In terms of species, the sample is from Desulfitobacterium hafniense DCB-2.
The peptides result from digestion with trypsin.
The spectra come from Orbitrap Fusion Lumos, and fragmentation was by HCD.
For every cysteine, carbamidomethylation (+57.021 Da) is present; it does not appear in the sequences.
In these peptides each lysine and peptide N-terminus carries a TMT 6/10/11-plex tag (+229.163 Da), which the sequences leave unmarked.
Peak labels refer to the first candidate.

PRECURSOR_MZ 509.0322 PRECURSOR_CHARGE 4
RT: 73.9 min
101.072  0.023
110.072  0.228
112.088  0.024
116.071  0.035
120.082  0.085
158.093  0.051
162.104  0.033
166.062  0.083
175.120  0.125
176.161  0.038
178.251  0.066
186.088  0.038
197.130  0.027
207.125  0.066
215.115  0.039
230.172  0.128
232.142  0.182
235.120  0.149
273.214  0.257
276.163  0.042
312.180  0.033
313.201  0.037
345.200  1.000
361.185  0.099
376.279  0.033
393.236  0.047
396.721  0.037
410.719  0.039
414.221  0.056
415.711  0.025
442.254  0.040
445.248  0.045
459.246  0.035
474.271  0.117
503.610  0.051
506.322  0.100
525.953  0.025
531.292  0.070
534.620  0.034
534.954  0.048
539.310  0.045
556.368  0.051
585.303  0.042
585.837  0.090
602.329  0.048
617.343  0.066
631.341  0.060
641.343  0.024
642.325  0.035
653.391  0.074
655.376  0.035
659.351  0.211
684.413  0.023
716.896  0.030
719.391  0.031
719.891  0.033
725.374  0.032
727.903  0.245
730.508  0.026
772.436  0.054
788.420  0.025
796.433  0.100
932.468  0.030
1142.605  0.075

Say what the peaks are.
101.072 Q immonium | 110.072 H immonium | 112.088 R-17 immonium | 158.093 y1-17 | 175.120 y1 | 186.088 int GQ | 207.125 int PH-28 | 215.115 y2-17 | 230.172 intact tag | 232.142 y2 | 235.120 int PH | 313.201 int GVR | 345.200 b1 | 361.185 y3 | 442.254 b2 | 474.271 y4 | 531.292 y14^3+ | 585.303 y5-17 | 602.329 y5 | 631.341 b9^2+ | 641.343 y6-18 | 642.325 y6-17 | 659.351 y6 | 719.391 y13-17^2+ | 719.891 y13-17^2+ iso1 | 727.903 y13^2+ | 772.436 y7 | 796.433 y14^2+ | 932.468 y8 | 1142.605 y10

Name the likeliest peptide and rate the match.
DPHGVRPLCIGQLEGR
Chance of being right: 99%

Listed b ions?
b1, b2 and b9.

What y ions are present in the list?
y1, y2, y3, y4, y5, y6, y7, y8, y10, y13 and y14.

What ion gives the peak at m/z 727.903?
The signal at m/z 727.903 is annotated y13^2+: the last 13 residues (GVRPLCIGQLEGR), charge 2+.

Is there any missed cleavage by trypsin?
The peptide contains none.